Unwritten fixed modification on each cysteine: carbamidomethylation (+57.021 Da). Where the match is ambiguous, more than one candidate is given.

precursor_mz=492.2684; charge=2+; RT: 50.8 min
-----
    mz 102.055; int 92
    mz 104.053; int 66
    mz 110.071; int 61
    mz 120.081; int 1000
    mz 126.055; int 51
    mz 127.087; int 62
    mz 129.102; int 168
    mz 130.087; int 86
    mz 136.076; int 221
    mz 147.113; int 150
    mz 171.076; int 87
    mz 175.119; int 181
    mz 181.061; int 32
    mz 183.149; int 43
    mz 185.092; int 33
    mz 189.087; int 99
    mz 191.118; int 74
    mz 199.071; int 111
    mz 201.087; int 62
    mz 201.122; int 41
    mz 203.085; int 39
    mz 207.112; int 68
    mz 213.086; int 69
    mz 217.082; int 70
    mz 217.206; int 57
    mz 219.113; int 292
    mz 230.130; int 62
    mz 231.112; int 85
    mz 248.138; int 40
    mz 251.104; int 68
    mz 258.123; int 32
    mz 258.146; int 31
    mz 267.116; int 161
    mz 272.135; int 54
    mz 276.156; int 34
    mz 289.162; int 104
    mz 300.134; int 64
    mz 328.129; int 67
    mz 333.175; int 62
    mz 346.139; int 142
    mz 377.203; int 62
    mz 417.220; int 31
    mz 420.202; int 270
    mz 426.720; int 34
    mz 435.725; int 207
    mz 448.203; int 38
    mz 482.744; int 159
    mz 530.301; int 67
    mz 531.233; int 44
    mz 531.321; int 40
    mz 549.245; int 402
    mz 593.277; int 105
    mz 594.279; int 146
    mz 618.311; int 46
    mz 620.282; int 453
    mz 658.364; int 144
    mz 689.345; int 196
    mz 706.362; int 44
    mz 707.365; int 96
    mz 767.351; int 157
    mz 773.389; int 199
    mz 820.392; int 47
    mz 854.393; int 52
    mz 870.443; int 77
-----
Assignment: LPN[Deamidated]GALQNR
Confidence: very likely, 90%
Mods: deamidation on N3 | Mass error: +2.7 ppm | Source protein: Calmodulin-regulated spectrin-associated protein 2 (CAMSAP2, Q08AD1)
Fragment ions: 435.725 is y8^2, 773.389 is y7, 175.119 is y1, 658.364 is y6, 289.162 is y2, 870.443 is y8, 530.301 is y4, 272.135 is y2-NH3, 183.149 is a2, 417.220 is y3

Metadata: Organism of origin: Homo sapiens. Sample details: material: brain tissue; clinical group: idiopathic Parkinson's disease. The sample was digested using trypsin. The fragmentation method was HCD, and the measurements were made on Q Exactive HF.